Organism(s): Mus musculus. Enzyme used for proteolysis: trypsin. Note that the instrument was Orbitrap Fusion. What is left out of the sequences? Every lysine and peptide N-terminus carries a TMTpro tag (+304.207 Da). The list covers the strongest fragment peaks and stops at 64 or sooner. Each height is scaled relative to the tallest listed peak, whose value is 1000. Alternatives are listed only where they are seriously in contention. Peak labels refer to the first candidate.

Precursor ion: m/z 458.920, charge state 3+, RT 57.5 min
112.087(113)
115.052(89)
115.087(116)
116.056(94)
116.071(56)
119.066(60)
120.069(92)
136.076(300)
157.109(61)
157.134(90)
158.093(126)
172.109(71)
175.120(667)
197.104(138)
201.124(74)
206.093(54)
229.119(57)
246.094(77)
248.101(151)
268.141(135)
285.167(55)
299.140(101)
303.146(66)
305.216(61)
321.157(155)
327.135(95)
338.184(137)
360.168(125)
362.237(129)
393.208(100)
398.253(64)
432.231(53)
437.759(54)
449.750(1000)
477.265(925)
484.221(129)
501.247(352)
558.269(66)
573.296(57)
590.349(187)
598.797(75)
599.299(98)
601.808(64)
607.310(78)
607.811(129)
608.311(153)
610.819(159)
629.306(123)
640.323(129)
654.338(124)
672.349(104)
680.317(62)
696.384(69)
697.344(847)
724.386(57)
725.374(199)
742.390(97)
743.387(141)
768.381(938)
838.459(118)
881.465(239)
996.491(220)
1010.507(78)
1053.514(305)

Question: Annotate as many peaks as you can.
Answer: 175.120 is y1, 338.184 is y2, 501.247 is y3, 393.208 is y6^2+, 449.750 is y7^2+, 362.237 is b1, 477.265 is b2, 590.349 is b3, 437.759 is b6^2+, 157.109 is y1-H2O, 158.093 is y1-NH3, 321.157 is y2-NH3, 484.221 is y3-NH3, 640.323 is y4-NH3, 697.344 is y5-NH3, 768.381 is y6-NH3, 881.465 is y7-NH3, 996.491 is y8-NH3, 201.124 is DL-CO internal, 229.119 is DL internal, 285.167 is AGR internal, 299.140 is YY-CO internal, 327.135 is YY internal, 398.253 is LAGR internal, 112.087 is imm. R-NH3, 136.076 is imm. Y, 305.216 is tag ion

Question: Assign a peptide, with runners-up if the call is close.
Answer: GDLAGRYYR - 99%

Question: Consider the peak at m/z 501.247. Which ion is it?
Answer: m/z 501.247 represents y3, namely the last 3 residues (YYR), charge 1+.

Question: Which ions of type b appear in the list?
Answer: b1, b2, b3 and b6.

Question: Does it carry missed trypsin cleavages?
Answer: 1 found, after R6.

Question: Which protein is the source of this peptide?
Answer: Creatine kinase U-type, mitochondrial (Ckmt1, P30275), residues 201 to 209.